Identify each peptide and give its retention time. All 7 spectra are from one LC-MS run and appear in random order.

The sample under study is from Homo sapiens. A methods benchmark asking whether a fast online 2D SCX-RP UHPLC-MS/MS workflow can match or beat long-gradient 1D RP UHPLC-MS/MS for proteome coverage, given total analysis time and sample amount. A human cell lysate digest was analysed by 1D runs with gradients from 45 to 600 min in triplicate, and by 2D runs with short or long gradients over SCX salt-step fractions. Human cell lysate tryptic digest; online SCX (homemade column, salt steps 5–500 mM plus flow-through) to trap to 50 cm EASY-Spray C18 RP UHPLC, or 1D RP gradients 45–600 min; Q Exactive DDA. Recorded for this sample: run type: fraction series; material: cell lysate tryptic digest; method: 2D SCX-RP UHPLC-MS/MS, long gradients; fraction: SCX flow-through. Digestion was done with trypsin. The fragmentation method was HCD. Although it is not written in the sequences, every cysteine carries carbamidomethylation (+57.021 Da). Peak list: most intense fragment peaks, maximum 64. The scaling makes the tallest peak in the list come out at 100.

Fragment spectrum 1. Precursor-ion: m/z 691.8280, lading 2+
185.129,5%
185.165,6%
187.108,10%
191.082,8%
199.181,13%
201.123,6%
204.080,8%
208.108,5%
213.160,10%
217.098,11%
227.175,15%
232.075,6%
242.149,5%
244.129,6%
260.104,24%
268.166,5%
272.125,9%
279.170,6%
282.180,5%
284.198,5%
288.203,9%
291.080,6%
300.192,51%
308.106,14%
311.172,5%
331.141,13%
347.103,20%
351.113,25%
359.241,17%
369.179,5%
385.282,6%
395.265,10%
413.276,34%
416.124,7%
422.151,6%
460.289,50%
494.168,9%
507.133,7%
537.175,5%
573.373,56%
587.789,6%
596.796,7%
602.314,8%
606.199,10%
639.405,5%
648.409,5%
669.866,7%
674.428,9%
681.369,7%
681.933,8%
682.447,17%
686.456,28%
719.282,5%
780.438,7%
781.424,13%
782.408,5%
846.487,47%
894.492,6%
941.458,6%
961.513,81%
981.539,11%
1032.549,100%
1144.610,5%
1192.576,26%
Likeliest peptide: (carb)-FCADCIITALR 99%
Assignments:
internal AL	185.13
b(1)	191.08
internal II-CO	199.18
internal CA-CO	204.08
internal II	227.18
internal CA	232.08
y(2)	288.20
internal CAD	347.10
b(2)	351.11
y(3)	359.24
b(3)	422.15
y(4)	460.29
internal CADC	507.13
b(4)	537.18
y(5)	573.37
y(10)-H2O++	587.79
y(10)++	596.80
y(6)	686.46
y(7)	846.49
y(8)	961.51
y(9)	1032.55
y(10)	1192.58
Recorded at 164.0 min

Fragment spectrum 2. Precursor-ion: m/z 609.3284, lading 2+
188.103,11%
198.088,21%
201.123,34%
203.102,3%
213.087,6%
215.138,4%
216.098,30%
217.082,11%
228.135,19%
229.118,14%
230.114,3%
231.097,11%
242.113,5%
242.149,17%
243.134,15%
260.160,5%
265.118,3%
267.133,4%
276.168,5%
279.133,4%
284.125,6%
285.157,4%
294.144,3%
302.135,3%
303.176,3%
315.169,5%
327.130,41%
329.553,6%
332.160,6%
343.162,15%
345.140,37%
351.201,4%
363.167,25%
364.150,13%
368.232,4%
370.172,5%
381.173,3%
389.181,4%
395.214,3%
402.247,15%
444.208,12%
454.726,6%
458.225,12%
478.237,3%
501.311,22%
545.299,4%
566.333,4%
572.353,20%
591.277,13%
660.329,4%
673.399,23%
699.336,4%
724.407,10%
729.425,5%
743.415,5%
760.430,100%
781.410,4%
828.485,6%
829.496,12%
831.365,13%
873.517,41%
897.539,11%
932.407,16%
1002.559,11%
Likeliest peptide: (carb)-ATEISTAVVQR 99%
Assignments:
a(2)	188.10
b(2)-H2O	198.09
internal IS	201.12
internal TE-CO	203.10
internal TE-H2O	213.09
internal EI-CO	215.14
b(2)	216.10
internal VQ	228.14
internal TE	231.10
internal EI	243.13
y(2)	303.18
b(3)-H2O	327.13
b(3)	345.14
y(3)	402.25
b(4)	458.23
y(4)	501.31
y(5)	572.35
y(6)	673.40
b(7)-H2O	699.34
y(7)	760.43
y(8)	873.52
y(9)	1002.56
Recorded at 113.7 min

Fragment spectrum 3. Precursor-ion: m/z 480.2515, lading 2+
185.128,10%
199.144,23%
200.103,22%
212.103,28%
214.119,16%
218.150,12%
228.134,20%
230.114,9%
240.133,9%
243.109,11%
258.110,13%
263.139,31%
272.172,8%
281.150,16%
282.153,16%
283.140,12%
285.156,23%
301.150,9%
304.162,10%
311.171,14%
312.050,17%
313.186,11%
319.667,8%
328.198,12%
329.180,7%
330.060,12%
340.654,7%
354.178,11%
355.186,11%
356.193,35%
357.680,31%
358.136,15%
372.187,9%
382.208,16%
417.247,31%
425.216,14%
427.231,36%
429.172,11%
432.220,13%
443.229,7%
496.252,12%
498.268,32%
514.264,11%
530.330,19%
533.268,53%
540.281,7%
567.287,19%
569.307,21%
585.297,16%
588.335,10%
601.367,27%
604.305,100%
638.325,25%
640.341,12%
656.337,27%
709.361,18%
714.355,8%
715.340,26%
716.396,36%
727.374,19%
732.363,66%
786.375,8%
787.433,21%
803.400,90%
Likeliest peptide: (carb)-LAQATQER 99%
Assignments:
internal AQ	200.10
internal TQ-H2O	212.10
b(2)	228.13
internal TQ	230.11
internal QE	258.11
internal QAT-H2O	283.14
internal QAT	301.15
y(2)	304.16
a(3)	328.20
b(3)	356.19
y(6)-H2O++	357.68
internal AQAT	372.19
b(4)	427.23
y(3)	432.22
y(4)	533.27
y(5)	604.31
b(6)-H2O	638.33
b(6)	656.34
y(6)-H2O	714.36
y(6)-NH3	715.34
y(6)	732.36
y(7)-NH3	786.38
y(7)	803.40
Recorded at 98.8 min

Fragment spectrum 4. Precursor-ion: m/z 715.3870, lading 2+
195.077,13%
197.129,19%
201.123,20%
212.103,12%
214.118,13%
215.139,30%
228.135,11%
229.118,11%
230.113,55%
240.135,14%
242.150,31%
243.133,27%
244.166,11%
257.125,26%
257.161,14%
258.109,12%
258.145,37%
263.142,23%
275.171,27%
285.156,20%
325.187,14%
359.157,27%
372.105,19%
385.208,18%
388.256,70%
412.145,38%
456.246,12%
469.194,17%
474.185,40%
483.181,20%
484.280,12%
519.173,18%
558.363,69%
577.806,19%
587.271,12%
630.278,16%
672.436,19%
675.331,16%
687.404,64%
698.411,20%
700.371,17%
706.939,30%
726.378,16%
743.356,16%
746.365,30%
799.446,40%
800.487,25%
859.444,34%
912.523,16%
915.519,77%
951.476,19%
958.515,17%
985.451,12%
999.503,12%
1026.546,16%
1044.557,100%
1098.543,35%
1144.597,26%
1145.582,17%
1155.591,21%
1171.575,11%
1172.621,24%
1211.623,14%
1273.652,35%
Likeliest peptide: (carb)-ITQEDIEGILQK 99%
Assignments:
b(2)-H2O	240.14
y(2)-H2O	257.16
b(2)	258.15
y(2)	275.17
internal TQE	359.16
y(3)	388.26
internal TQED	474.19
y(5)	558.36
y(10)-H2O++	577.81
b(5)	630.28
y(6)	687.40
b(6)	743.36
y(7)	800.49
y(8)	915.52
y(9)-H2O	1026.55
y(9)	1044.56
b(10)	1155.59
y(10)	1172.62
y(11)	1273.65
Recorded at 151.6 min

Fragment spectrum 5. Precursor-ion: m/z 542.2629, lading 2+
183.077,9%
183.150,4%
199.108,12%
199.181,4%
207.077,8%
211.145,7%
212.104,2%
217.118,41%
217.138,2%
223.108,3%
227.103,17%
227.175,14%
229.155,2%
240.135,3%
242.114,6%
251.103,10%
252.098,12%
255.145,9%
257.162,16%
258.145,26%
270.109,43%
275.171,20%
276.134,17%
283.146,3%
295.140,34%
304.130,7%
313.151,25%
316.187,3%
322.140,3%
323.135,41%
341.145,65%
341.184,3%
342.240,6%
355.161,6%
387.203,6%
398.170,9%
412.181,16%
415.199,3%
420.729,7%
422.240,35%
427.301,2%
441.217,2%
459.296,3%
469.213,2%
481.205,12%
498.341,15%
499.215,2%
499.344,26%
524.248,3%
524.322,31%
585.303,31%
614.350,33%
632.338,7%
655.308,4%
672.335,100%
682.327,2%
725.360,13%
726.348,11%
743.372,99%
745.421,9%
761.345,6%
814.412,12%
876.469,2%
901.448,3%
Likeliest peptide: (pyro)-QASAASYFQK 99%
Assignments:
b(2)	183.08
internal SY-CO	223.11
a(3)	242.11
internal SY	251.10
b(3)-H2O	252.10
y(2)-H2O	257.16
y(2)-NH3	258.15
b(3)	270.11
y(2)	275.17
internal FQ	276.13
internal ASY-H2O	304.13
a(4)	313.15
internal ASY	322.14
b(4)-H2O	323.14
b(4)	341.15
internal SYF	398.17
b(5)	412.18
y(3)	422.24
b(6)-H2O	481.21
b(6)	499.22
y(4)	585.30
y(5)-NH3	655.31
y(5)	672.34
y(6)-H2O	725.36
y(6)-NH3	726.35
y(6)	743.37
y(7)	814.41
y(8)	901.45
Recorded at 112.1 min

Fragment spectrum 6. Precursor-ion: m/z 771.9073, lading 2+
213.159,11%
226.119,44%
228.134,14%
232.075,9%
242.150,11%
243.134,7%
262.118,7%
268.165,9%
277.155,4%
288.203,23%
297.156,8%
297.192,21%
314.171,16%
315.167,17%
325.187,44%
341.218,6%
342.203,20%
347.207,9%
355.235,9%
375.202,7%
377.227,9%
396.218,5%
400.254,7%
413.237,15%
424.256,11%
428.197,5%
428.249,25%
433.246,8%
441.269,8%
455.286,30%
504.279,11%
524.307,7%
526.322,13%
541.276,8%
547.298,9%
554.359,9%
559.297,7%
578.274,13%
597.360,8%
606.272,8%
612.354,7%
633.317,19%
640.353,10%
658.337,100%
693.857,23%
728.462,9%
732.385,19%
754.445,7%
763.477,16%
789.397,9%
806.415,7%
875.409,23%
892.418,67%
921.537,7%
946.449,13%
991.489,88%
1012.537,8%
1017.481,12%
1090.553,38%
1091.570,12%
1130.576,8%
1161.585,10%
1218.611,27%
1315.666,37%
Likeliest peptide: (carb)-IAPGAVVCVESEIR 99%
Assignments:
internal APG	226.12
b(2)	228.13
internal EI	243.13
y(2)	288.20
internal APGA	297.16
a(3)	297.19
b(3)	325.19
internal PGAVV	424.26
y(4)	504.28
y(5)	633.32
y(12)++	658.34
y(13)++	693.86
y(6)	732.39
y(7)	892.42
y(8)	991.49
y(9)	1090.55
y(10)	1161.59
y(11)	1218.61
y(12)	1315.67
Recorded at 145.8 min

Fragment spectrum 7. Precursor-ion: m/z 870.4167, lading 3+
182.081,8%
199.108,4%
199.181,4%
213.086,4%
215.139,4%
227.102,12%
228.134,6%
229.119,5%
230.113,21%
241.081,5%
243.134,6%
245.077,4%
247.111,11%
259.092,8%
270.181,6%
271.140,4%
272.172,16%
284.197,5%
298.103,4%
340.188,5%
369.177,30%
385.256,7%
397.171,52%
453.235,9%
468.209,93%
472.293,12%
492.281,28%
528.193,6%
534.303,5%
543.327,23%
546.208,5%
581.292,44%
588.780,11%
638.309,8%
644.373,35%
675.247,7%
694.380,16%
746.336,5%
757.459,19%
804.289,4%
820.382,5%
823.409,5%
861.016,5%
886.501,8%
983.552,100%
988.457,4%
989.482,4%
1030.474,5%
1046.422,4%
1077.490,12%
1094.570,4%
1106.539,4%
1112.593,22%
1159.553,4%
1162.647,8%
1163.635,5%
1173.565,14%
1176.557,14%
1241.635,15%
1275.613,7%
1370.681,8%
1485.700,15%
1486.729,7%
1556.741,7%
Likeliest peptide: (pyro)-QADVALLEETADEEEPELTASLPR 99%
Assignments:
internal EP-CO	199.11
internal LT	215.14
internal EP	227.10
y(4)-NH3++	228.13
internal EE-H2O	241.08
internal LE	243.13
internal DE	245.08
internal EE	259.09
y(2)	272.17
internal VAL	284.20
b(3)	298.10
internal PEL	340.19
a(4)	369.18
y(3)	385.26
b(4)	397.17
b(5)	468.21
y(4)	472.29
y(9)++	492.28
y(5)	543.33
b(6)	581.29
y(6)	644.37
b(7)	694.38
y(7)	757.46
y(8)	886.50
y(9)	983.55
b(11)-H2O	1106.54
y(10)	1112.59
y(11)	1241.64
y(12)	1370.68
y(13)	1485.70
y(14)	1556.74
Recorded at 170.5 min